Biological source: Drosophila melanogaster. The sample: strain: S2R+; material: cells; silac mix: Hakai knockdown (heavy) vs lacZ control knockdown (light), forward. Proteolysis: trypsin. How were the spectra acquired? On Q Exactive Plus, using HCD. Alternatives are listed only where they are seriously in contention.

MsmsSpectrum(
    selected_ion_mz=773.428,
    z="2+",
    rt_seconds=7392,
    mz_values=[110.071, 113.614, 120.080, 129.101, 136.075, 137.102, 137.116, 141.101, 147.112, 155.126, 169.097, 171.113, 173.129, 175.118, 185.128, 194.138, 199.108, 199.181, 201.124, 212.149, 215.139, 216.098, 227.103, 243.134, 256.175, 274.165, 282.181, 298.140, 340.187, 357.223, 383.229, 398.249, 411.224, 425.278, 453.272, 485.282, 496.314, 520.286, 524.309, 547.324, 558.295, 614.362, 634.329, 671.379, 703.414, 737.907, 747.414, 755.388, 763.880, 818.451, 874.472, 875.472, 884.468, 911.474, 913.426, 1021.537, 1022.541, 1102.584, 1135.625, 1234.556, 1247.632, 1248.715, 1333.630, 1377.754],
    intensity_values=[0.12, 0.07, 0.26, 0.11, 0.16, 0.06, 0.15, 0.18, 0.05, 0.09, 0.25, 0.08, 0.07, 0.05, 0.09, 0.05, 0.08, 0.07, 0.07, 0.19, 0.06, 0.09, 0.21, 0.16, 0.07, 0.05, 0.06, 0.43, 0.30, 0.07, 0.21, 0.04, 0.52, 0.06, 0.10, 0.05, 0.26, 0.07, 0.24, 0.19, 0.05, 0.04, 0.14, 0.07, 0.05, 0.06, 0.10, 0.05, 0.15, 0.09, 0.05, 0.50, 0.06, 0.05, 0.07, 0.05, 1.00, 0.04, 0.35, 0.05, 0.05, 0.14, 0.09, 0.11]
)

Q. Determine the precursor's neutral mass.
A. With 1.00728 as the proton mass, (m/z − 1.00728) × 2 = 1544.841 Da.

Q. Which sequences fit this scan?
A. APELIFGAINYTTK(+8)
Confidence in the match: 0.99

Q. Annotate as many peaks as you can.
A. 155.126 y1, 256.175 y2, 357.223 y3, 520.286 y4, 634.329 y5, 747.414 y6, 818.451 y7, 875.472 y8, 1022.541 y9, 1135.625 y10, 1248.715 y11, 1377.754 y12, 737.907 y13^2+, 169.097 b2, 298.140 b3, 411.224 b4, 524.309 b5, 671.379 b6, 137.116 y1-18, 141.101 a2, 383.229 a4, 496.314 a5, 185.128 int AI, 199.108 int PE-28, 215.139 int EL-28, 227.103 int PE, 243.134 int EL, 340.187 int PEL, 453.272 int PELI, 120.080 imm(F), 136.075 imm(Y)